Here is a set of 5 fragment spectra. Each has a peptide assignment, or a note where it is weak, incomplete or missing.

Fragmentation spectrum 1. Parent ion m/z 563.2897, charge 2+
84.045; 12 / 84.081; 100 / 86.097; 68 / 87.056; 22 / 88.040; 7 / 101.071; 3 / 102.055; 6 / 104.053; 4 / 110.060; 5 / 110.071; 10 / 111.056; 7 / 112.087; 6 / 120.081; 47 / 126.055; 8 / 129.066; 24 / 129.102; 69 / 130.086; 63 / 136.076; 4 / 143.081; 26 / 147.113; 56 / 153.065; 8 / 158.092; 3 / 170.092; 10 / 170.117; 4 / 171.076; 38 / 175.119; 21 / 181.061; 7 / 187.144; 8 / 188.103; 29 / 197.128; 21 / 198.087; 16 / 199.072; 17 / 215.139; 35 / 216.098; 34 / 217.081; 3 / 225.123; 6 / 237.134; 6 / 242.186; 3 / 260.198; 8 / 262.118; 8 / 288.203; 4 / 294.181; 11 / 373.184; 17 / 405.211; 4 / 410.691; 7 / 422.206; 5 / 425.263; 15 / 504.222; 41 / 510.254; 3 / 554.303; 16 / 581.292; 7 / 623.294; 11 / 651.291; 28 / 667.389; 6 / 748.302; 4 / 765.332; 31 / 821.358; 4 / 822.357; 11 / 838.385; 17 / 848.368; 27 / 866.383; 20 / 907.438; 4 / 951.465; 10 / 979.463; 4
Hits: {"RSEMFNTLK": 0.99}
Ions assigned:
y1: 147.11
y2: 260.20
b3: 373.18
b4: 504.22
b5: 651.29
b6: 765.33
b7: 866.38
b8: 979.46
y1-H2O: 129.10
y1-NH3: 130.09
y2-H2O: 242.19
y8-H2O: 951.47
b6-NH3: 748.30
b7-H2O: 848.37
a5: 623.29
a7: 838.39
imm. E-H2O: 84.05
imm. K-NH3: 84.08
imm. L/I: 86.10
imm. N: 87.06
imm. E: 102.06
imm. M: 104.05
imm. R-NH3: 112.09
imm. F: 120.08

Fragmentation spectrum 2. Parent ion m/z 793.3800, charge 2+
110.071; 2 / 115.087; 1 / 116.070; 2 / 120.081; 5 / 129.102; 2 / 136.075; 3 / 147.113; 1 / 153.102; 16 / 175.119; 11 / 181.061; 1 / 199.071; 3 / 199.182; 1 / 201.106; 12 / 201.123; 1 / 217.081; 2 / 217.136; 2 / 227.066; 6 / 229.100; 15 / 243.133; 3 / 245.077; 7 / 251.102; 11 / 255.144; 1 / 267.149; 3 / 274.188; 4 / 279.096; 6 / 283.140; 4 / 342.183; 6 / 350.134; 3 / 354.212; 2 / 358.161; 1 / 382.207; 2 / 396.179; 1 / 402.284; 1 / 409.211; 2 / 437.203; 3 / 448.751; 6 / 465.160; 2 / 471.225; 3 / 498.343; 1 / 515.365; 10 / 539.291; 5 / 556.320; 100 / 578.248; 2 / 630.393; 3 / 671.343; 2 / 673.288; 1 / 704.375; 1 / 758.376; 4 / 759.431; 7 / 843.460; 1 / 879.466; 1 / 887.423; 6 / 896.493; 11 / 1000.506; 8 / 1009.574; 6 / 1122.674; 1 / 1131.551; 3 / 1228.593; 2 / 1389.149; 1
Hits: {"EDLPMLESDPGQVR": 0.99}
Ions assigned:
y1: 175.12
y2: 274.19
y5: 556.32
y6: 671.34
y7: 758.38
y8: 887.42
y9: 1000.51
y10: 1131.55
y11: 1228.59
b2: 245.08
b3: 358.16
y5-NH3: 539.29
b2-H2O: 227.07
b4-H2O: 437.20
a2: 217.08
internal-PM-CO: 201.11
internal-PM: 229.10
internal-LE: 243.13
internal-PGQ: 283.14
internal-LPM: 342.18
internal-PGQV: 382.21
internal-PMLE: 471.23
internal-PMLESD: 673.29
Probable co-eluting peptide: DYADLLHEDLKVR (2+, m/z 793.91): b2 279.10, b3 350.13, y3 402.28, b4 465.16, y4 515.37, b5 578.25, y5 630.39, y6 759.43, y7 896.49, y8 1009.57

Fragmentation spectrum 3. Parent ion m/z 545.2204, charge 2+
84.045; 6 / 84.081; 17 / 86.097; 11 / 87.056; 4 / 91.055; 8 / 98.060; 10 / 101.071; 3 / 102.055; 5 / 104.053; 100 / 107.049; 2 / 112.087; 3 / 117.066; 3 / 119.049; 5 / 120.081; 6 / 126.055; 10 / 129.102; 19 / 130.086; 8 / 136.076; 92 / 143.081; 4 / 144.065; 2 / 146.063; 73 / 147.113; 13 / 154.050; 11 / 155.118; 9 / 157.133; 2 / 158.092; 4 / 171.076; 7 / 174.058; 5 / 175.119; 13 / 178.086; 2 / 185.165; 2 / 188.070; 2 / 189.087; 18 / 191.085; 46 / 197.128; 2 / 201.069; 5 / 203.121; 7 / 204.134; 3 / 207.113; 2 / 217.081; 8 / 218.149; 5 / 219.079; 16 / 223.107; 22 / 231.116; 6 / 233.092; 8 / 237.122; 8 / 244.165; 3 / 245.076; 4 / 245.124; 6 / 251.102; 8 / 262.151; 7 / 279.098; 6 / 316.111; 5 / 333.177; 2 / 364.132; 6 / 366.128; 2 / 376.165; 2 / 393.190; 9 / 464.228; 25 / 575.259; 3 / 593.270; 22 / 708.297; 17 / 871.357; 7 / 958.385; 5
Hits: {"MSYDEAMSR": 0.99}
Ions assigned:
y1: 175.12
y2: 262.15
y3: 393.19
y4: 464.23
y5: 593.27
y6: 708.30
y7: 871.36
y8: 958.39
b2: 219.08
y1-NH3: 158.09
y2-NH3: 245.12
y3-NH3: 376.17
y5-H2O: 575.26
b2-H2O: 201.07
b3-H2O: 364.13
a2: 191.09
internal-DE-CO: 217.08
internal-SY-CO: 223.11
internal-SY-H2O: 233.09
internal-DE: 245.08
internal-SY: 251.10
internal-YD: 279.10
internal-DEA: 316.11
internal-SYD: 366.13
imm. E-H2O: 84.05
imm. E: 102.06
imm. M: 104.05
imm. R-NH3: 112.09
imm. Y: 136.08

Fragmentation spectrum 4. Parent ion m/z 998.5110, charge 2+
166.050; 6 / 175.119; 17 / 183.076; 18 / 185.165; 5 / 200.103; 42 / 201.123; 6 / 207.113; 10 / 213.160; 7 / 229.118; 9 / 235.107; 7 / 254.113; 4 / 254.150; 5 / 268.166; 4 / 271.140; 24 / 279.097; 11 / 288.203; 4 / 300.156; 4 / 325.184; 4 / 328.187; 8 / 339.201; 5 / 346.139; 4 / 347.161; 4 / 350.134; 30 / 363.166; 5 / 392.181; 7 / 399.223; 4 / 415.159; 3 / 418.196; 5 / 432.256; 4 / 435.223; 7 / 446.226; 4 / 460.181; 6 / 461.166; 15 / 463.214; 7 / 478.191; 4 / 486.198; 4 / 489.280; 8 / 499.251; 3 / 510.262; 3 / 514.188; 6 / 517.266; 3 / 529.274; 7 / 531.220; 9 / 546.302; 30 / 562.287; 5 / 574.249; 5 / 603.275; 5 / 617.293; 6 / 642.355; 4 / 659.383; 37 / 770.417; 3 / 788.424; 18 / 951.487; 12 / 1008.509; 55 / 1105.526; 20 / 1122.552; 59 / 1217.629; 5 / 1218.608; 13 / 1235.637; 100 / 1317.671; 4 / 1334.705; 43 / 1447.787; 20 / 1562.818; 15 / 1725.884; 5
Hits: {"AQAYDLVLNGYELGGGSLR": 0.80, "AQAYDIVLNGYELGGGSLR": 0.15}
The sequence fits with Ile and with Leu.
Ions assigned (best match):
y1: 175.12
y2: 288.20
y4: 432.26
y5: 489.28
y6: 546.30
y7: 659.38
y8: 788.42
y9: 951.49
y10: 1008.51
y11: 1122.55
y12: 1235.64
y13: 1334.71
y14: 1447.79
y15: 1562.82
y16: 1725.88
b2: 200.10
b3: 271.14
y6-NH3: 529.27
y7-NH3: 642.36
y8-H2O: 770.42
y11-NH3: 1105.53
y12-H2O: 1217.63
y12-NH3: 1218.61
y13-NH3: 1317.67
b2-NH3: 183.08
b3-NH3: 254.11
b5-H2O: 531.22
internal-LV-CO: 185.17
internal-SL: 201.12
internal-AY-CO: 207.11
internal-LV: 213.16
internal-DL: 229.12
internal-AY: 235.11
internal-YD: 279.10
internal-ELG: 300.16
internal-DLV: 328.19
internal-AYD: 350.13
internal-QAY: 363.17
internal-YDL: 392.18
internal-QAYD: 478.19

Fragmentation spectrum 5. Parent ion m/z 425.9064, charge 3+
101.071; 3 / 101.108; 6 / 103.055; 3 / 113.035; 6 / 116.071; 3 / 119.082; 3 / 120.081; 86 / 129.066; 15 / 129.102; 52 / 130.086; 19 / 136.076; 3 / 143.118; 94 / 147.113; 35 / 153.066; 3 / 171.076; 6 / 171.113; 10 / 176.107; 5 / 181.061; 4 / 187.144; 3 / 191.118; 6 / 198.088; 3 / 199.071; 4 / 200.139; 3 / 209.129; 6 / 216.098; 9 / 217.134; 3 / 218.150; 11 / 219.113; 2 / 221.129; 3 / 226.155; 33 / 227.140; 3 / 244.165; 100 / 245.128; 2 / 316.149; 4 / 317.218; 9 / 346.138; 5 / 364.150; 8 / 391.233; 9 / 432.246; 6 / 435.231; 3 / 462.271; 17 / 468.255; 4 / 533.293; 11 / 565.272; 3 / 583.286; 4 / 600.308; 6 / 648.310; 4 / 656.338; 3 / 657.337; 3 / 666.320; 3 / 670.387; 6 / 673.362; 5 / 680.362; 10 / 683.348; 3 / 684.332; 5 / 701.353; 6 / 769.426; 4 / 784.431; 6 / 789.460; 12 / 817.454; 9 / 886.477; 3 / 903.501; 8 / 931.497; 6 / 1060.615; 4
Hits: {"TNLRDTIAFPK": 0.99}
Ions assigned:
y1: 147.11
y2: 244.17
y3: 391.23
y4: 462.27
y9: 1060.62
b2: 216.10
b5: 600.31
b6: 701.35
y1-H2O: 129.10
y1-NH3: 130.09
y2-H2O: 226.16
y2-NH3: 227.14
b2-H2O: 198.09
b2-NH3: 199.07
b4-NH3: 468.26
b5-NH3: 583.29
b6-H2O: 683.35
b6-NH3: 684.33
a6: 673.36
internal-AF-CO: 191.12
internal-FP-CO: 217.13
internal-AF: 219.11
internal-FP: 245.13
imm. K: 101.11
imm. F: 120.08

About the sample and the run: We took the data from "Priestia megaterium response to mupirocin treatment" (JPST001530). Material from Priestia megaterium NBRC 15308 = ATCC 14581 was analysed. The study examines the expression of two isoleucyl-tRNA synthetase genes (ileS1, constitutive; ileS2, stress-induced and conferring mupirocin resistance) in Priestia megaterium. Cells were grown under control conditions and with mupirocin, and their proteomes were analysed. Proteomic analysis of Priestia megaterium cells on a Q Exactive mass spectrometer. Experimental condition: strain: NBRC 15308 (ATCC 14581). The digest was prepared with trypsin. MS instrument: Q Exactive.